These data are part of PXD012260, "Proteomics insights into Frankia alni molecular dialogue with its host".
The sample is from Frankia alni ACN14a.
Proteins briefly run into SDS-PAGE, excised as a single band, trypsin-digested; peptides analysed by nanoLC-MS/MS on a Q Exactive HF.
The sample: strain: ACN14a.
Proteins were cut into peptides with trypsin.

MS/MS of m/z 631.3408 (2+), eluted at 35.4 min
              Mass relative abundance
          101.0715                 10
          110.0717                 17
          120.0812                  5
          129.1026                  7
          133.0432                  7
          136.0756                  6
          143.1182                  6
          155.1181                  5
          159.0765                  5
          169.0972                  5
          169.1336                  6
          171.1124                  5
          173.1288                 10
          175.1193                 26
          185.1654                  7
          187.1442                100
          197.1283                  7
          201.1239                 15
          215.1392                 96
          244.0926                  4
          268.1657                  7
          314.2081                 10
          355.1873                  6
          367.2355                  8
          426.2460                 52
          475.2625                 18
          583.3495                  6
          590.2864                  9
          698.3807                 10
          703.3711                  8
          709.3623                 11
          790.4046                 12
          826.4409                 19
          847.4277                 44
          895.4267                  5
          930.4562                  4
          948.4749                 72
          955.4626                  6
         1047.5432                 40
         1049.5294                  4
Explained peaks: 175.12 [y1] | 475.26 [y4] | 590.29 [y5] | 703.37 [y6] | 790.40 [y7] | 847.43 [y8] | 948.47 [y9] | 1047.54 [y10] | 215.14 [b2] | 314.21 [b3] | 930.46 [y9-H2O] | 197.13 [b2-H2O] | 187.14 [a2] | 159.08 [TG internal] | 173.13 [VT-CO internal] | 201.12 [VT internal]
First choice: TLVTGSLDNSVR, probability 0.99
Modified residues: none
Formula: C52H92N16O20
Error: -0.3 ppm
Explained intensity: 68%
Bonds covered: 8 of 11
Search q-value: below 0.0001
Neutral mass: 1260.667 Da
Residues whose order the peaks leave open: T1-L2, N9-V11